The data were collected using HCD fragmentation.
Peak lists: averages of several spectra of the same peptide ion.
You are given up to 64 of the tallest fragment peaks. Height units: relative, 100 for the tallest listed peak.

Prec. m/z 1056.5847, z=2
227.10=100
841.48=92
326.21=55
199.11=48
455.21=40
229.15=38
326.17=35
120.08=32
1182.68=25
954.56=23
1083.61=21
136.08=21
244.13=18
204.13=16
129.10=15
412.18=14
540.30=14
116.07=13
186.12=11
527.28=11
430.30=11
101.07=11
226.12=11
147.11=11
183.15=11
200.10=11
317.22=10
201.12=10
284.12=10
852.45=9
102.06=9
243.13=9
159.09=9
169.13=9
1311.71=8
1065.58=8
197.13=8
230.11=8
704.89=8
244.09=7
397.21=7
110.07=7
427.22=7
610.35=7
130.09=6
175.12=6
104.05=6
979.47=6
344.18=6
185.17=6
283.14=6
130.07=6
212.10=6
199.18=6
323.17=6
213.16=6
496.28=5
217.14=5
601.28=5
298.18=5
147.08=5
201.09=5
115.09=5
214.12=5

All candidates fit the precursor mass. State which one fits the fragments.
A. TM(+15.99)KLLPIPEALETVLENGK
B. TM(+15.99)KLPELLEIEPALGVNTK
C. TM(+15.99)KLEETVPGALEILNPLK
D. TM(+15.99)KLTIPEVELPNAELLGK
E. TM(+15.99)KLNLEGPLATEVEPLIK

D = TM(+15.99)KLTIPEVELPNAELLGK. Matching the b and y ions to the spectrum gives 2 for A, 1 for B, 1 for C, 10 for D and 1 for E.

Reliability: near certain
Annotation: y8 (841.48) | int PEVE (455.21) | int PEV (326.17) | y11 (1182.68) | y9 (954.56) | y10 (1083.61) | y2 (204.13) | y1-H2O (129.10) | int PNAE (412.18) | y2-H2O (186.12) | y4 (430.30) | y1 (147.11) | y3 (317.22) | E immonium (102.06) | y12 (1311.71) | y13^2 (704.89) | y1-NH3 (130.09) | M immonium (104.05) | int PNA (283.14)